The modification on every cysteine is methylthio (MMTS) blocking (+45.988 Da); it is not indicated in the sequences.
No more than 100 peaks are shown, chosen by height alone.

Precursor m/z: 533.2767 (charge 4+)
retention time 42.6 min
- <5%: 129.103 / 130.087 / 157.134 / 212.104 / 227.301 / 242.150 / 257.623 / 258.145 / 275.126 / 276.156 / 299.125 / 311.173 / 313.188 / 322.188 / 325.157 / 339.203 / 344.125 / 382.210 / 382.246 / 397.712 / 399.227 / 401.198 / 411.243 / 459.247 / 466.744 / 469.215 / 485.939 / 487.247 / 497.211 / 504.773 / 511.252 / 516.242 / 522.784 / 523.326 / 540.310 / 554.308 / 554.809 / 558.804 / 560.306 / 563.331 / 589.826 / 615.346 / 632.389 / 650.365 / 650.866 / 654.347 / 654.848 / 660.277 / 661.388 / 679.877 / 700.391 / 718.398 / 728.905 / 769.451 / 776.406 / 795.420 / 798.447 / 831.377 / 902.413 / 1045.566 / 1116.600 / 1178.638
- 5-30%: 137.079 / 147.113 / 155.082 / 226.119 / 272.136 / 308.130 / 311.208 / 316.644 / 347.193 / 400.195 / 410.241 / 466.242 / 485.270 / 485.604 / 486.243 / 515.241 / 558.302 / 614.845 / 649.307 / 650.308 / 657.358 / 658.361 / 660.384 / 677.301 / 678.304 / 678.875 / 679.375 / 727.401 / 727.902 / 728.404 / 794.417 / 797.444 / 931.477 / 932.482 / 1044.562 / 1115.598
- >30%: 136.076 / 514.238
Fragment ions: 136.076 -> imm. Y | 514.238 -> b4 | 727.401 -> y14²⁺ | 657.358 -> y6 | 649.307 -> a5 | 677.301 -> b5 | 727.902 -> y14²⁺ M+1 | 515.241 -> b4 M+1 | 678.875 -> y13²⁺ | 226.119 -> internal PGA | 931.477 -> y8 | 485.270 -> y14³⁺ | 794.417 -> y7 | 486.243 -> a4 | 400.195 -> b3 | 679.375 -> y13²⁺ M+1 | 658.361 -> y6 M+1 | 410.241 -> internal PGAIA | 728.404 -> y14²⁺ M+2 | 558.302 -> y10²⁺ | 485.604 -> y14³⁺ M+1 | 137.079 -> imm. Y M+1 | 1115.598 -> y10 | 678.304 -> b5 M+1 | 614.845 -> y11²⁺ | 147.113 -> y1 | 347.193 -> y3 | 155.082 -> internal PG | 650.308 -> a5 M+1 | 466.242 -> y8²⁺ | 272.136 -> b2 | 1044.562 -> y9 | 932.482 -> y8 M+1 | 129.103 -> y1-H2O | 795.420 -> y7 M+1 | 339.203 -> internal PGAI | 558.804 -> y10²⁺ M+1 | 313.188 -> internal GAIA | 1116.600 -> y10 M+1 | 130.087 -> y1-NH3 | 831.377 -> b7 | 902.413 -> b8 | 650.365 -> y12²⁺ | 615.346 -> y11²⁺ M+1 | 679.877 -> y13²⁺ M+2 | 258.145 -> y2-H2O | 397.712 -> y7²⁺ | 485.939 -> y14³⁺ M+2 | 523.326 -> internal PGAIAI | 276.156 -> y2 | 1045.566 -> y9 M+1 | 776.406 -> y7-H2O | 522.784 -> y9²⁺ | 487.247 -> a4 M+1 | 311.173 -> internal PNV | 516.242 -> b4 M+2 | 497.211 -> b4-NH3 | 275.126 -> internal HH | 322.188 -> internal AIH | 560.306 -> y5 | 257.623 -> b4²⁺ | 660.277 -> b5-NH3 | 459.247 -> internal AIHH | 650.866 -> y12²⁺ M+1 | 242.150 -> internal GAI | 466.744 -> y8²⁺ M+1 | 401.198 -> b3 M+1 | 411.243 -> internal PGAIA M+1 | 511.252 -> internal PNVAE | 728.905 -> y14²⁺ M+3 | 718.398 -> y14-H2O²⁺ | 382.210 -> internal PNVA | 212.104 -> internal PN
Best hit: RDQNYPGAIAIHHPNVAEK
Assignment confidence: 0.99
Modified residues: none
Molecular formula: C93H144N30O28
Intensity explained: 89%
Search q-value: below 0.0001
Protein's organism: Achromobacter lyticus
Order not shown by the fragments: R1-D2, N15-V16

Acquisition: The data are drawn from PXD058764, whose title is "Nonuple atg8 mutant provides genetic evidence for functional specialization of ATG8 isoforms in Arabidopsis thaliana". The analysed material came from Arabidopsis thaliana. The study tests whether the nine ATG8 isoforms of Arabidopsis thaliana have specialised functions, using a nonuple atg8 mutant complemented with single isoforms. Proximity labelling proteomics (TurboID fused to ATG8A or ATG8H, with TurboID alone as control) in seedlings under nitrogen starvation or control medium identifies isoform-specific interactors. Experimental condition: strain: Col-0; material: seedlings, 7-day-old; extract: streptavidin pull-down of biotinylated proteins, on-bead trypsin digest. Digested with trypsin. Which instrument and fragmentation? Orbitrap Exploris 480 and HCD.